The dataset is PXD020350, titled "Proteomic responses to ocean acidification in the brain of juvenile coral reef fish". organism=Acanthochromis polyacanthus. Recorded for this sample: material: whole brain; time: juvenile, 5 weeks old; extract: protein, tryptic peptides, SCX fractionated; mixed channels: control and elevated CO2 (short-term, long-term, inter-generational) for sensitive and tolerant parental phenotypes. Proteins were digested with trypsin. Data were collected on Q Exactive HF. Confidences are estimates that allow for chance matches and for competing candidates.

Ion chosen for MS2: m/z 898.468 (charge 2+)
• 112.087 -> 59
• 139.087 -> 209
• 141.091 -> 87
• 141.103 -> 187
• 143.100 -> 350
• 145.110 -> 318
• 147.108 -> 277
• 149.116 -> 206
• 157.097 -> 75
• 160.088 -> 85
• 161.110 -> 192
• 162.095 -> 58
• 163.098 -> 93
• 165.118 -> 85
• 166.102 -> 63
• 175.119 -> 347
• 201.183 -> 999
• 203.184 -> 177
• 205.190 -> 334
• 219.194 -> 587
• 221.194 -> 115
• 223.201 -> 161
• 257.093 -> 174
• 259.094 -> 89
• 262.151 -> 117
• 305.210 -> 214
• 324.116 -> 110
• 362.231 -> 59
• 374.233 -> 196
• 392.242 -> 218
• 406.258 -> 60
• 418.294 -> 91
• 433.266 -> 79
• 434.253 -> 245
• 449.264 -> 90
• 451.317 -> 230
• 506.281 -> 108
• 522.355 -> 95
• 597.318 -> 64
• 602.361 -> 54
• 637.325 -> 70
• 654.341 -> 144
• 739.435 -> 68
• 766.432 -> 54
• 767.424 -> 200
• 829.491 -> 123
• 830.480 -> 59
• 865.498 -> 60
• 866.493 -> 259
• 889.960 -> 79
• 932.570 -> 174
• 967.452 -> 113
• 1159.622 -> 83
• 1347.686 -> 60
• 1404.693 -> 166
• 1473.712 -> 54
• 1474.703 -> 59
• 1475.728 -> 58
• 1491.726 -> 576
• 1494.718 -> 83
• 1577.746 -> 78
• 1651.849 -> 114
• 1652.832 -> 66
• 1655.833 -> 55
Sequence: (+304.21)-SGGMSNELNNIISR (prob. 0.99)
PTMs: an iTRAQ 8-plex tag on the N-terminus
Calculated mass: 1794.9201 Da
Intensity explained: 19%
Bond coverage: 8 of 13
Stretches of unproven order: S5-E7, L8-N9, N10-I12
Interpreted peaks: 112.087 immonium R-NH3 | 175.119 y1 | 262.151 y2 | 305.210 tag ion | 392.242 b1 | 449.264 b2 | 506.281 b3 | 602.361 y5 | 637.325 b4 | 829.491 y7 | 889.960 precursor-NH3²⁺ | 967.452 b7 | 1159.622 y10 | 1347.686 y12 | 1404.693 y13